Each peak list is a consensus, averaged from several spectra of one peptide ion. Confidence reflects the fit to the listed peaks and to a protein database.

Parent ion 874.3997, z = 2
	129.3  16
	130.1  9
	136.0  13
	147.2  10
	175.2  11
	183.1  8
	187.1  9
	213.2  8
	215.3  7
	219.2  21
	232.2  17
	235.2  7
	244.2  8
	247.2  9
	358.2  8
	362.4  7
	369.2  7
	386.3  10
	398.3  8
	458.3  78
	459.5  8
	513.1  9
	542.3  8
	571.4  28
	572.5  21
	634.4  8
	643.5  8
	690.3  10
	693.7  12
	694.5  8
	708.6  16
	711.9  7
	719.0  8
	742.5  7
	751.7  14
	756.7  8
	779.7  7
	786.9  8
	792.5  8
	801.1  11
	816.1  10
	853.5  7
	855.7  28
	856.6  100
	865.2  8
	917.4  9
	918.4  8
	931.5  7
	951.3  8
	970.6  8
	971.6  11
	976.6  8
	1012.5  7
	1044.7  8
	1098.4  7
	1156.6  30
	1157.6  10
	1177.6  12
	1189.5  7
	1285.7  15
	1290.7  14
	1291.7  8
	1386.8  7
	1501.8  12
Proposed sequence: FVDTEGEDFHLPEGR, 0.99
PTMs: none
Fragment matches: 175.2 [y(1)], 215.3 [y(2)-NH3], 219.2 [a(2)], 232.2 [y(2)], 247.2 [b(2)], 362.4 [b(3)], 458.3 [y(4)], 459.5 [y(4) 13C], 571.4 [y(5)], 634.4 [y(11)-H2O²⁺], 643.5 [y(11)²⁺], 708.6 [y(6)], 742.5 [y(13)-H2O²⁺], 751.7 [y(13)²⁺], 801.1 [y(14)²⁺], 855.7 [y(7)], 970.6 [y(8)], 1012.5 [a(9)], 1156.6 [y(10)], 1157.6 [y(10) 13C], 1177.6 [b(10)], 1285.7 [y(11)], 1290.7 [b(11)], 1291.7 [b(11) 13C], 1386.8 [y(12)], 1501.8 [y(13)]

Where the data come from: Sample from Zea mays. The technique used to fragment the peptides was HCD. Fragment tolerance: 0.5 m/z.